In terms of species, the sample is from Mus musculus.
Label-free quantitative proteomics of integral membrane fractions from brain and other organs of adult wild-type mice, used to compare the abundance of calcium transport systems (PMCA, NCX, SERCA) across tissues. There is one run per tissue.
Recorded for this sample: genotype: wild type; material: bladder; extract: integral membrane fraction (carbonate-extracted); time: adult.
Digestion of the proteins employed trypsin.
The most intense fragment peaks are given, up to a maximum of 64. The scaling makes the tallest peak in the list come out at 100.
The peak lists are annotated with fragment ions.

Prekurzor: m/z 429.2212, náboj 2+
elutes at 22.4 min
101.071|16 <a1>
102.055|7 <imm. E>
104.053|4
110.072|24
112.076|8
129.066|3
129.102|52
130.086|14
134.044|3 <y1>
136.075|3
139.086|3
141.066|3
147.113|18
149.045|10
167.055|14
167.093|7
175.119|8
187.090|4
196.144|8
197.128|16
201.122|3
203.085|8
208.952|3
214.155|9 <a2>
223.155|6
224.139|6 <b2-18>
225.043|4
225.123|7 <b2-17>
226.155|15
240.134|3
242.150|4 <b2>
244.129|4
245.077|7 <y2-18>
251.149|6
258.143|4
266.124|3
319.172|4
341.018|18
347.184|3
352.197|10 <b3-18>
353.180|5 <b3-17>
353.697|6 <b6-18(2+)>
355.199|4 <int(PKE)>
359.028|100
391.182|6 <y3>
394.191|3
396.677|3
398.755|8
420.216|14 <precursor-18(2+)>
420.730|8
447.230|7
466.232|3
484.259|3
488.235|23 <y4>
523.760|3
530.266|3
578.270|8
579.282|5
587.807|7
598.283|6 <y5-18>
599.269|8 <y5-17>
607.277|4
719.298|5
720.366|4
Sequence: QLQPKED
Match probability: 0.95
PTMs: none; Elemental formula: C36H60N10O14; Calculated mass: 856.4290 Da; Backbone bonds with an ion: 4 of 6; Protein: Vitamin K epoxide reductase complex subunit 1-like protein 1 (Vkorc1l1, Q6TEK5); Organism: Mus musculus